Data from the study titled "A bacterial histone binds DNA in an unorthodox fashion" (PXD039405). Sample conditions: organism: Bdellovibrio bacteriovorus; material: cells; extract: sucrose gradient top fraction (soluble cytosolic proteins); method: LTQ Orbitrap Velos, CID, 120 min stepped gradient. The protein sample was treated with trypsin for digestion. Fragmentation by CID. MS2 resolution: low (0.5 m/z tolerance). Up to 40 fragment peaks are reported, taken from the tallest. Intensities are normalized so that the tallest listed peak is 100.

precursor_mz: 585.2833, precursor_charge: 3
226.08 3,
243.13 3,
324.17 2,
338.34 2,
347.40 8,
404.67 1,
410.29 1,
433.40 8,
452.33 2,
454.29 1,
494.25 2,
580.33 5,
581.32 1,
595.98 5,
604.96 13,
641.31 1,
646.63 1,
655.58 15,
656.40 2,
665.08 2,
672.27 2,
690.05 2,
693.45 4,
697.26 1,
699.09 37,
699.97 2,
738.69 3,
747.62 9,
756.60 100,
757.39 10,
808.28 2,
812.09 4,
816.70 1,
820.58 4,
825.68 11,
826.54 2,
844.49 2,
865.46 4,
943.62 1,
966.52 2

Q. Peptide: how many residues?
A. Residue count: 15.

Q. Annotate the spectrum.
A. y_4 (580.33); y_5 (693.45); y_5(2+) (347.40); y_7 (865.46); y_7(2+) (433.40); y_8 (966.52); y_10(2+) (604.96); y_11(2+) (655.58); y_12(2+) (699.09); y_13(2+) (756.60); y_14(2+) (820.58); b_2 (243.13); y_10-18(2+) (595.98); y_12-18(2+) (690.05); y_13-18(2+) (747.62); b_2-17 (226.08); y_4 13C (581.32)

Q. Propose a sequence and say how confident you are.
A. NQDSTELTGDINYRK
Posterior probability: 0.99
Alternative assignments: none